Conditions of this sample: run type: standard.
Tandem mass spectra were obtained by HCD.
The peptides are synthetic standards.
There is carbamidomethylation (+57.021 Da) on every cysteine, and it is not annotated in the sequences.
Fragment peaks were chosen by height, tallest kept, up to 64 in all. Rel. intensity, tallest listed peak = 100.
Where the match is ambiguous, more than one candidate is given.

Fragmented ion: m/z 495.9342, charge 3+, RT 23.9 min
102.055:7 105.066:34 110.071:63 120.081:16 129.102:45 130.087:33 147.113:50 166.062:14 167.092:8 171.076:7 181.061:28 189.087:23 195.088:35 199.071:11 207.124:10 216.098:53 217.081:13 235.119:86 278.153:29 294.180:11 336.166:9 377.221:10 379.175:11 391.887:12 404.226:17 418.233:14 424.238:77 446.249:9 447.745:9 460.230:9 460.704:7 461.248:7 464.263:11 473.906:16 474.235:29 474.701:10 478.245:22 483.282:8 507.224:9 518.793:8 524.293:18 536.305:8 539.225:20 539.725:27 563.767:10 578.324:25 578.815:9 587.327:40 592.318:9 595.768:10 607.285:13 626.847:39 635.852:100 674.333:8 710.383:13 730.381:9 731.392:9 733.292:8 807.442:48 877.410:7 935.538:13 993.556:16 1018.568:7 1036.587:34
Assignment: SQPHTKPSVFVMK [confident, 99%]
Modified residues: none
Monoisotopic mass: 1484.7810 Da
Precursor error: -0.1 ppm
Share of listed intensity explained: 64%
Order taken from the database: S1-Q2, S8-V9
Assigned peaks:
y(11)^2	635.852
internal PH	235.119
y(11)^3	424.238
Imm-H	110.071
b(2)	216.098
y(1)	147.113
y(7)	807.442
y(1)-H2O	129.102
y(10)^2	587.327
y(11)-H2O^2	626.847
y(9)	1036.587
y(1)-NH3	130.087
y(2)	278.153
y(10)-H2O^2	578.324
y(4)	524.293
y(7)^2	404.226
Imm-F	120.081
y(8)	935.538
y(6)	710.383
y(10)^3	391.887
internal PHTK	464.263
b(2)-NH3	199.071
y(3)	377.221
internal PH-CO	207.124
internal PHT	336.166
y(10)-NH3^2	578.815
y(9)^2	518.793
y(9)-H2O	1018.568